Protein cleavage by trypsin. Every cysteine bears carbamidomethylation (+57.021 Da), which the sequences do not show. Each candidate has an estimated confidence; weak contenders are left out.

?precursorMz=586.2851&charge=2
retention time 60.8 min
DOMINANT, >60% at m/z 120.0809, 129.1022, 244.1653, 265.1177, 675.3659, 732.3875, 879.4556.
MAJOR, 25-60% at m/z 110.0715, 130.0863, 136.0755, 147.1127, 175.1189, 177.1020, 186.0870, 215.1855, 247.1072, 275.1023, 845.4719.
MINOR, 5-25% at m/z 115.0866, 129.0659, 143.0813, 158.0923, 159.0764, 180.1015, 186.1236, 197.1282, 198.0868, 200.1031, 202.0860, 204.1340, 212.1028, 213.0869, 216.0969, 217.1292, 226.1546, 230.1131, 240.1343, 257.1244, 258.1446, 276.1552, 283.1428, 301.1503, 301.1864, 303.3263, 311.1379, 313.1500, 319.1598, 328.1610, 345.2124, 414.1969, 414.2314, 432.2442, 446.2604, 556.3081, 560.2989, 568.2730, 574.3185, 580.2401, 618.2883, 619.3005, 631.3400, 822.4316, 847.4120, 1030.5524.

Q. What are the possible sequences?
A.
1. EYGFTQTTPK (0.99)

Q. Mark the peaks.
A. immonium F 120.08 | a2 265.12 | y6 675.37 | y2 244.17 | y8 879.46 | y1-18 129.10 | immonium Y 136.08 | y1 147.11 | b2-18 275.10 | y1-17 130.09 | int. TQ 230.11 | y5 574.32 | y3 345.21 | y4 446.26 | y7 822.43 | y2-18 226.15 | int. TQ-18 212.10 | b5-18 580.24 | y5-18 556.31

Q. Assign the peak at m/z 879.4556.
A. m/z 879.4556 corresponds to y8, i.e. the last 8 residues (GFTQTTPK), charge 1+.

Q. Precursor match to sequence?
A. The error is 0.0 ppm, given a calculated m/z of 586.2851.